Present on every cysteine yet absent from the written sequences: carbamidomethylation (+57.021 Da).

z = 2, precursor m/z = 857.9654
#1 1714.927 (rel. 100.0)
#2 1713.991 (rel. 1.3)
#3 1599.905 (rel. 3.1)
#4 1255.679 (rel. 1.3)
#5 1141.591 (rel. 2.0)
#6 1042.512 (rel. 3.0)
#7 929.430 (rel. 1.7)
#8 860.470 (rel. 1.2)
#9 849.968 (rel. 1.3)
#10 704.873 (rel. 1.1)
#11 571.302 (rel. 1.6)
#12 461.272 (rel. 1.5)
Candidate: DLSRDDLNLVLATAAK
ID confidence: 0.90
Elemental formula: C73H127N21O26 | Monoisotopic mass: 1713.9261 Da | Mass error: -5.7 ppm | Intensity explained: 96% | Bond coverage: 5 of 15 | Protein: Aspartate carbamoyltransferase catalytic subunit (pyrB, P0A788) | Organism: Escherichia coli | Precursor neutral mass: 1713.916 Da | Termini: one end was not made by the enzyme | Order not fixed by the main ion series: L2-N8, A12-K16
Fragment matches: y5 = 461.272 | b10++ = 571.302 | b13-H2O++ = 704.873 | b8 = 929.430 | b9 = 1042.512 | b10 = 1141.591 | y15 = 1599.905 | precursor = 1714.927

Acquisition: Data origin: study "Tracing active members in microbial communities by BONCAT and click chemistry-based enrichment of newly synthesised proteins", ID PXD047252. Species in the dataset: Saccharomyces cerevisiae and Escherichia coli str. K-12 substr. W3110. Experimental condition: extract: newly synthesised protein eluate (amino acid-blocked streptavidin beads). The proteins underwent trypsin digestion. MS instrument: Bruker Daltonics timsTOF series.